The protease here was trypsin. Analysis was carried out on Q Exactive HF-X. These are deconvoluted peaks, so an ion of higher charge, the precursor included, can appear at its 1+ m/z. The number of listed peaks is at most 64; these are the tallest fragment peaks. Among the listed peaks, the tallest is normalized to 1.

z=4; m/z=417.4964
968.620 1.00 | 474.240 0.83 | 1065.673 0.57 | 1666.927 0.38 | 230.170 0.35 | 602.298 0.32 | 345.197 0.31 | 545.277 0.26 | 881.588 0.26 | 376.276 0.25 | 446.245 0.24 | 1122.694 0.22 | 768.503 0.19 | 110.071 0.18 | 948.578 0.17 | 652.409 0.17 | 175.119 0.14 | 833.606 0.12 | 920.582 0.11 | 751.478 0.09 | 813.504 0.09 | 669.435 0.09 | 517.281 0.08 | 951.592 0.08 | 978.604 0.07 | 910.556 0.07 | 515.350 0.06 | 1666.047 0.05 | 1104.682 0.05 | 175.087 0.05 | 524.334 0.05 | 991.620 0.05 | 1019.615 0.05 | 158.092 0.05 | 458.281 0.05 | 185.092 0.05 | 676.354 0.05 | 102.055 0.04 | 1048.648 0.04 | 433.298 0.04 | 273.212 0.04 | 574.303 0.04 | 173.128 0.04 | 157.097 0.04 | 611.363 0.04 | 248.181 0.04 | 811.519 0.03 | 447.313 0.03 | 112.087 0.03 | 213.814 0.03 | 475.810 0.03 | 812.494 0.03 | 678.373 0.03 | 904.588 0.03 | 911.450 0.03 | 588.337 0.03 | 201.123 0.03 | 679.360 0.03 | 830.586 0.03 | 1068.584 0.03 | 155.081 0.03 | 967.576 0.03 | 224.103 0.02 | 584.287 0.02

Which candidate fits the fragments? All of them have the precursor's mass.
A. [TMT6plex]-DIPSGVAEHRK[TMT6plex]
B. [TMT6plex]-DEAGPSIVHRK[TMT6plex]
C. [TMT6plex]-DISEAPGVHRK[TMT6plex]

B

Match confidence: confident
Peak annotations: 968.620 = y6, 474.240 = b2, 1065.673 = y7, 230.170 = intact tag, 602.298 = b4, 345.197 = b1, 545.277 = b3, 881.588 = y5, 376.276 = y1, 446.245 = a2, 1122.694 = y8, 768.503 = y4, 110.071 = immonium H, 652.409 = y3-NH3, 751.478 = y4-NH3, 669.435 = y3, 517.281 = a3, 951.592 = y6-NH3, 515.350 = y2-NH3, 1104.682 = y8-H2O, 524.334 = y7-H2O 2+, 185.092 = internal PS, 102.055 = immonium E, 1048.648 = y7-NH3, 574.303 = a4, 173.128 = internal SI-CO, 157.097 = internal PS-CO, 112.087 = immonium R-NH3, 475.810 = y6-H2O 2+, 201.123 = internal SI, 155.081 = internal GP, 584.287 = b4-H2O